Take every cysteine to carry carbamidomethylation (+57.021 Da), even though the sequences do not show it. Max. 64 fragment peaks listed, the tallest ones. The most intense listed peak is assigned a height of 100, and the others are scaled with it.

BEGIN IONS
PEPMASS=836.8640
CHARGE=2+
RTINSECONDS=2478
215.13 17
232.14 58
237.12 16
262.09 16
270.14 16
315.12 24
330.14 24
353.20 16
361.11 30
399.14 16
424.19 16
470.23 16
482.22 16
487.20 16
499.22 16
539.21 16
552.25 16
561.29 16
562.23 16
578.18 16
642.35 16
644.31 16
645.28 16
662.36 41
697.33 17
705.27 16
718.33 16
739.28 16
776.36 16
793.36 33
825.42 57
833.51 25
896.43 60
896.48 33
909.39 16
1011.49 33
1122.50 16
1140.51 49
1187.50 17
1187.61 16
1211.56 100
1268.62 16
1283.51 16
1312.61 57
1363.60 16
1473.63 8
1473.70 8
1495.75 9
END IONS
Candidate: AECTAEDAYTLTDGR
Probability: 0.99
Theoretical neutral mass: 1671.7046 Da; Bonds covered: 8 of 14
Annotated peaks:
232.14,y2
561.29,y5
662.36,y6
825.42,y7
1011.49,y9
1140.51,y10
1211.56,y11
1312.61,y12
361.11,b3
330.14,y3-NH3
1122.50,y10-H2O
262.09,CT internal

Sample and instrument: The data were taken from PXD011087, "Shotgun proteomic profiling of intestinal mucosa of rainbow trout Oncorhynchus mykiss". The origin of the sample is Oncorhynchus mykiss. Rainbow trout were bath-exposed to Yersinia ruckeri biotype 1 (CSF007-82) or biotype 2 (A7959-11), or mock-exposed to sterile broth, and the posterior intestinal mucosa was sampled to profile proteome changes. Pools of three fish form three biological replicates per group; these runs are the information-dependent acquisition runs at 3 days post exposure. Recorded for this sample: material: posterior intestinal mucosa; treatment: Yersinia ruckeri biotype 1 (CSF007-82) bath exposure; time: 3 days post exposure; extract: FASP tryptic digest. Digested with trypsin. The peptides were measured on TripleTOF 5600.